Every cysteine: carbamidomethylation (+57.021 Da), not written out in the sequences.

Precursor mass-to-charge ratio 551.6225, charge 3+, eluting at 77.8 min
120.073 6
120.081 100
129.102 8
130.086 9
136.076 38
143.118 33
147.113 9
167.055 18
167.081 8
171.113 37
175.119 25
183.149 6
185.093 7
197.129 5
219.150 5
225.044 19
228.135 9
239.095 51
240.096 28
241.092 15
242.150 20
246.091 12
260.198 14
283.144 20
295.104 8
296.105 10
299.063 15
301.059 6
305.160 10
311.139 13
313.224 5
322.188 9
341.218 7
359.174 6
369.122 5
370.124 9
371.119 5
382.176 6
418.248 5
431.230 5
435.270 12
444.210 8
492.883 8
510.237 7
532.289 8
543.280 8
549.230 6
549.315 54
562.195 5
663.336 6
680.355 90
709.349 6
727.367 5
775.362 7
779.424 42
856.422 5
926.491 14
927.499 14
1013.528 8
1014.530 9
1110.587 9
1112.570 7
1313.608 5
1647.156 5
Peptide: VAAVDSPSFVMNLFR
Probability: 99%
PTMs: none | Elemental formula: C75H117N19O21S | Theoretical neutral mass: 1651.8392 Da | Intensity explained: 60% | Observed mass: 1651.846 Da | Order not shown by the fragments: V1-A2, D5-S6
Assigned peaks:
ion	m/z
imm(F)	120.081
a2	143.118
internal SP-H2O	167.081
b2	171.113
y1	175.119
internal SP	185.093
internal NL	228.135
b3	242.150
internal MN	246.091
y2-NH3	305.160
a4	313.224
y2	322.188
b4	341.218
internal MNL	359.174
y3-NH3	418.248
internal PSFV	431.230
y3	435.270
y4-NH3	532.289
b6	543.280
y4	549.315
y5-NH3	663.336
y5	680.355
b8-H2O	709.349
b8	727.367
y6	779.424
b9-H2O	856.422
y7	926.491
y7 M+1	927.499
y8	1013.528
y8 M+1	1014.530
y9	1110.587

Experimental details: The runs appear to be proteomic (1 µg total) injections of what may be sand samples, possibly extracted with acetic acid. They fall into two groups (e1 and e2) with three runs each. The proteins had been digested by trypsin. Peptides were fragmented with HCD.